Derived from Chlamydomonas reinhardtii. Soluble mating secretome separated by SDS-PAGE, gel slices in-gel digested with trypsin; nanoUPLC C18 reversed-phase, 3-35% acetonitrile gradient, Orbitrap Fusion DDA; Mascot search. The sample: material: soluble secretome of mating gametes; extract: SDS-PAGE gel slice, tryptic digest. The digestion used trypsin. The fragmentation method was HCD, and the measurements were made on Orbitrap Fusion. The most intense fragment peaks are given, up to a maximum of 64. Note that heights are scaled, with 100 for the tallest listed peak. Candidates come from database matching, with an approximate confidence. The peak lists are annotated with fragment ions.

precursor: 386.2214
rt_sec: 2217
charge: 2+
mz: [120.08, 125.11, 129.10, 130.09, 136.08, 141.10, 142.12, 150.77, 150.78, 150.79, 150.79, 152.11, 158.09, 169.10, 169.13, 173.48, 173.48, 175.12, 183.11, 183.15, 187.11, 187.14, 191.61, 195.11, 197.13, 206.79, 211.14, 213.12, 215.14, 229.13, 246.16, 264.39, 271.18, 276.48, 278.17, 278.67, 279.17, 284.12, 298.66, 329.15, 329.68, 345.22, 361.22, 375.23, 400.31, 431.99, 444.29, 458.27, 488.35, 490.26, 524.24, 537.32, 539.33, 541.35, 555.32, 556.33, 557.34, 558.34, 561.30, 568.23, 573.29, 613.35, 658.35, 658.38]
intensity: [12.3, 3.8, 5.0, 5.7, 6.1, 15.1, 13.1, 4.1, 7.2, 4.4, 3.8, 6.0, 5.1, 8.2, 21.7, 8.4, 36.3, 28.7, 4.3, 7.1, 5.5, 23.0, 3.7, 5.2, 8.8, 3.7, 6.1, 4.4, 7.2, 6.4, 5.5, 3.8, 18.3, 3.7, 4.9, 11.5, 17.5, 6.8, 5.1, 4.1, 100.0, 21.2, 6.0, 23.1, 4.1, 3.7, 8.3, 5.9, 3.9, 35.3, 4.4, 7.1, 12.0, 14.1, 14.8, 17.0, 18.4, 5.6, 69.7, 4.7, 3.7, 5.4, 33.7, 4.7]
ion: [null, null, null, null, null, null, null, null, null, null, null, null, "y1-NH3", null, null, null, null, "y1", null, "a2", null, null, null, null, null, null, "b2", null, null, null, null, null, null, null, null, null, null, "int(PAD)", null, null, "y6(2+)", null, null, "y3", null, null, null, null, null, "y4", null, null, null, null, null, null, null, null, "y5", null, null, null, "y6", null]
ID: LPADISR (98%)
Modifications: none
Elemental formula: C33H58N10O11
Monoisotopic mass: 770.4287 Da
Matched intensity: 40%
Backbone bonds with an ion: 5 of 6
Precursor neutral mass: 770.428 Da
Order taken from the database: I5-S6